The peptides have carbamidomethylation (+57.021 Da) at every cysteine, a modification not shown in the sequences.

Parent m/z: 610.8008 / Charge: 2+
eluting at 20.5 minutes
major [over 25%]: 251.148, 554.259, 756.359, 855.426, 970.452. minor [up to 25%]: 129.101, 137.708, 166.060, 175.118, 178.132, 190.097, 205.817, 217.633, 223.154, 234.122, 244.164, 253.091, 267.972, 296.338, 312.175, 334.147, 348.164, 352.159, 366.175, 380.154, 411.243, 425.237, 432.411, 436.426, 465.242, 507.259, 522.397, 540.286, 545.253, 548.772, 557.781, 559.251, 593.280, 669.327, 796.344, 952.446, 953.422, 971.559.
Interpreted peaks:
175.118  y1
312.175  y2
411.243  y3
540.286  y4
669.327  y5
756.359  y6
855.426  y7
970.452  y8
554.259  y9^2+
251.148  b2
366.175  b3
465.242  b4
952.446  y8-H2O
953.422  y8-NH3
545.253  y9-H2O^2+
348.164  b3-H2O
223.154  a2
253.091  internal HD
352.159  internal HDV
Leading candidate: LHDVSEEVHR, 99%
Chemical formula: C51H81N17O18 | Precursor error: -6.1 ppm | Share of listed intensity explained: 81% | Backbone bonds with an ion: 9 of 9

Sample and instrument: Peptides were produced with trypsin as the protease. Instrument: Orbitrap Fusion Lumos, HCD.